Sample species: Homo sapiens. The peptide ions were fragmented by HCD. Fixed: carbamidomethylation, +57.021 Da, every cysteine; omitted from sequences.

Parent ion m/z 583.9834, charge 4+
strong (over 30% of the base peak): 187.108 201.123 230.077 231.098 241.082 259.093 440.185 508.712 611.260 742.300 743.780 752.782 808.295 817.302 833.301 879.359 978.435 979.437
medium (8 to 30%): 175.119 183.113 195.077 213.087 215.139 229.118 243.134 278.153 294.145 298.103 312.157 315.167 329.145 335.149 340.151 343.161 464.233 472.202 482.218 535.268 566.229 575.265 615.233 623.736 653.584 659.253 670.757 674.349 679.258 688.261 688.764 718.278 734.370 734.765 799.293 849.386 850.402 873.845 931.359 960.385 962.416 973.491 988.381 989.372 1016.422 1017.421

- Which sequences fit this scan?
  EEVGGDLEEEDDHHMEFCR [secure]

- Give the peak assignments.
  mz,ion
175.12,y1
335.15,y2
482.22,y3
611.26,y4
742.30,y5
879.36,y6
440.19,y6++
1016.42,y7
508.71,y7++
566.23,y8++
623.74,y9++
688.26,y10++
752.78,y11++
817.30,y12++
873.85,y13++
931.36,y14++
988.38,y16++
659.25,y16+++
259.09,b2
472.20,b5
679.26,y10-H2O++
743.78,y11-H2O++
808.30,y12-H2O++
241.08,b2-H2O
340.15,b3-H2O
231.10,a2
201.12,EV-CO internal
215.14,LE-CO internal
229.12,EV internal
230.08,GGD internal
243.13,LE internal
329.15,VGGD internal
343.16,EVGG internal
688.76,y10++ 13C
1017.42,y7 13C

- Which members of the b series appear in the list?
  b2 and b5.

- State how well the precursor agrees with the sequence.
  The error is +1.6 ppm, given a calculated m/z of 583.9825.

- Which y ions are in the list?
  y1, y2, y3, y4, y5, y6, y7, y8, y9, y10, y11, y12, y13, y14 and y16.

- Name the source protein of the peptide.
  Chromodomain-helicase-DNA-binding protein 4 (CHD4, Q14839), residues 435 to 453.